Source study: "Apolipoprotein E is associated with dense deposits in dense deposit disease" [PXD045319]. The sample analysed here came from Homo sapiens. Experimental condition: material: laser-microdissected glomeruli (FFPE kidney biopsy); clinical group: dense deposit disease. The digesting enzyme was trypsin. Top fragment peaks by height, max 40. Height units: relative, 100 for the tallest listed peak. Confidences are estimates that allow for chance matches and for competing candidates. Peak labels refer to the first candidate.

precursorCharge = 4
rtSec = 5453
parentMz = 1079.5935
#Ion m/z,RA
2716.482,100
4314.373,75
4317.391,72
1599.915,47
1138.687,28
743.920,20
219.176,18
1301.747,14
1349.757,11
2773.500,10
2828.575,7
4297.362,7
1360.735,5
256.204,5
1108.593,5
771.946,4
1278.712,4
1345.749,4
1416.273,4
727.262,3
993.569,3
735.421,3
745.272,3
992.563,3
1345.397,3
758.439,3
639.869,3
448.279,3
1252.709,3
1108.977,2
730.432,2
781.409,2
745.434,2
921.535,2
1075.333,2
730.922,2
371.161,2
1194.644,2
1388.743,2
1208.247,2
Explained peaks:
mz,ion
448.279,y4
735.421,y7
921.535,y9
992.563,y10
1252.709,y12
2716.482,y26
781.409,b6
993.569,b8
1278.712,b11
639.869,b11++
1349.757,b12
743.920,b13++
1599.915,b14
1108.593,b30+++
256.204,a2
1075.333,precursor-NH3++++
Best candidate: [+57.0215]-LLSHC[+57.0215]LLVTLAAHLPAEFTPAVHASLDKFLASVSTVLTSK
Assignment confidence: 15%
Alternatives: LLSH[+57.0215]C[+57.0215]LLVTLAAHLPAEFTPAVHASLDKFLASVSTVLTSK [15%]
Observed mass: 4314.345 Da